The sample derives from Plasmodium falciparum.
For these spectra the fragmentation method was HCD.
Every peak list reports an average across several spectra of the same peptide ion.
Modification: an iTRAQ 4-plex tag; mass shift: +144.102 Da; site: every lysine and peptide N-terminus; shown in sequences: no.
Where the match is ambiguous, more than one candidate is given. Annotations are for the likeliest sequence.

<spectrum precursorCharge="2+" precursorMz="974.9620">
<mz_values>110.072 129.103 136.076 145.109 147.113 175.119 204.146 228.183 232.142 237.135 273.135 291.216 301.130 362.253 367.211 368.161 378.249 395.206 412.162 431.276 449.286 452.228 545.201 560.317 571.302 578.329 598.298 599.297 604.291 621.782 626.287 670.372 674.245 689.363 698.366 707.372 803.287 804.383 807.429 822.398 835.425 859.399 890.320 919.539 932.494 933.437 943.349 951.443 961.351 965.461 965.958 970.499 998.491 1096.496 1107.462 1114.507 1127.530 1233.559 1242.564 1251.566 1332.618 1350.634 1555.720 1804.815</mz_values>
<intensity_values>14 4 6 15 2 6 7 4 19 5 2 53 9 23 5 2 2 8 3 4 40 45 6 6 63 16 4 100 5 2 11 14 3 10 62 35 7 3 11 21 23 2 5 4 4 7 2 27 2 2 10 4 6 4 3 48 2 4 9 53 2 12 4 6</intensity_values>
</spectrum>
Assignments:
599.297 b4
571.302 a4
698.366 b5
1251.566 y9
291.216 y1
1114.507 y8
452.228 b3
449.286 y3
707.372 y5
951.443 y7
835.425 b6
362.253 y2
822.398 y6
232.142 b1
578.329 y4
145.109 tag ion
110.072 Imm-H
670.372 a5
1350.634 y10
626.287 y9 2+
807.429 a6
965.958 prec-H2O 2+
689.363 y5-H2O
301.130 HY internal
1242.564 b9
395.206 b2
933.437 y7-H2O
204.146 a1
136.076 Imm-Y
998.491 b7
560.317 y4-H2O
545.201 HYED internal
367.211 a2
237.135 VH internal
431.276 y3-H2O
970.499 a7
1096.496 y8-H2O
1233.559 y9-H2O
804.383 y6-H2O
1127.530 b8
273.135 HY-CO internal
859.399 y13 2+
368.161 YGF internal
621.782 b9 2+
1332.618 y10-H2O
ID: SYGFVHYEDEESAK (high)
Modified residues: only the fixed ones
Explained intensity: 92%
Bonds covered: 13 of 13